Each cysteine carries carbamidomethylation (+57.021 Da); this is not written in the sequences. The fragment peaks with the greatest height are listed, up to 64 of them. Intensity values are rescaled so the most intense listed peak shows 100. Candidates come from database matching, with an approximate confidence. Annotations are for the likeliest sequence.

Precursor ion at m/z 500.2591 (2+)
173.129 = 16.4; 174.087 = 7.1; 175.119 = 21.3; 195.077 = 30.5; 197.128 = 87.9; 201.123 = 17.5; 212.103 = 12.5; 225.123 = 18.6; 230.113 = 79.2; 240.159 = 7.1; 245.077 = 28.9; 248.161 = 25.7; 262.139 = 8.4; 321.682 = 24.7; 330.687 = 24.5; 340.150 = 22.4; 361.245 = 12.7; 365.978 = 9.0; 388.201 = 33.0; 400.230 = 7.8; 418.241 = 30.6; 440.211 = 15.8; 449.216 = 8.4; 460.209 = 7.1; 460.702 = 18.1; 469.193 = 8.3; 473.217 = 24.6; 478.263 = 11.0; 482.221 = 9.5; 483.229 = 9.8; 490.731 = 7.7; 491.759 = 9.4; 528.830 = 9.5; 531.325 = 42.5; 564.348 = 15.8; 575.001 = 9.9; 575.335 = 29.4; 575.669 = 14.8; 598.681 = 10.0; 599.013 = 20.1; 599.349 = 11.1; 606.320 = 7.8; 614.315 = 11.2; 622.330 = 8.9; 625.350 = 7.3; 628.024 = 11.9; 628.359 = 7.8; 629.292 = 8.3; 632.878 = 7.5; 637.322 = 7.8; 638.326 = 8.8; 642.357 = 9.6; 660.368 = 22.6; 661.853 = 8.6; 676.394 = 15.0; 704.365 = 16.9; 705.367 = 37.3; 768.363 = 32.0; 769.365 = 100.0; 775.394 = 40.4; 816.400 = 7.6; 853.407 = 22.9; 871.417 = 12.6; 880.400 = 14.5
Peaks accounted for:
- 262.139: y2 +DK
- 418.241: y3 +R
- 531.325: y4 +I
- 660.368: y5 +E
- 330.687: y5^2+
- 775.394: y6 +D
- 388.201: y6^2+
- 225.123: b2 +[-17.0265]-QI
- 340.150: b3 +D
- 469.193: b4 +E
- 853.407: b7 +IRD
- 400.230: y3-H2O
- 642.357: y5-H2O
- 321.682: y5-H2O^2+
- 197.128: a2
Peptide: [-17.0265]-QIDEIRDK
Estimated probability: 99%
Could also be: none close
Mods: cyclisation to pyroglutamate on the N-terminus
Precursor mass error: +0.4 ppm
Matched intensity: 32%
Cleavages seen: 6 of 7
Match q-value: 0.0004
Organism: Homo sapiens
Measured neutral mass: 998.504 Da
Stretches of unproven order: Q1-I2

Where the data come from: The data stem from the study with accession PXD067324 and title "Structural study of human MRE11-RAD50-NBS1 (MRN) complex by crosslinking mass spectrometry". Derived from Homo sapiens. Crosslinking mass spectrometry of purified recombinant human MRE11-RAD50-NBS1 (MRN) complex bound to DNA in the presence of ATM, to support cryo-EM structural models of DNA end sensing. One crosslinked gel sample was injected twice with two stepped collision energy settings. Conditions of this sample: material: purified recombinant MRN complex with ATM and DNA; strain: Expi293F (expression host); treatment: BS3 crosslinking with 80 bp dsDNA, ATP and ATM; extract: in-gel trypsin digest. Proteins were proteolysed with trypsin. Acquisition instrument: Orbitrap Exploris 480. Charge deconvolution was applied to those fragments whose charge was readable.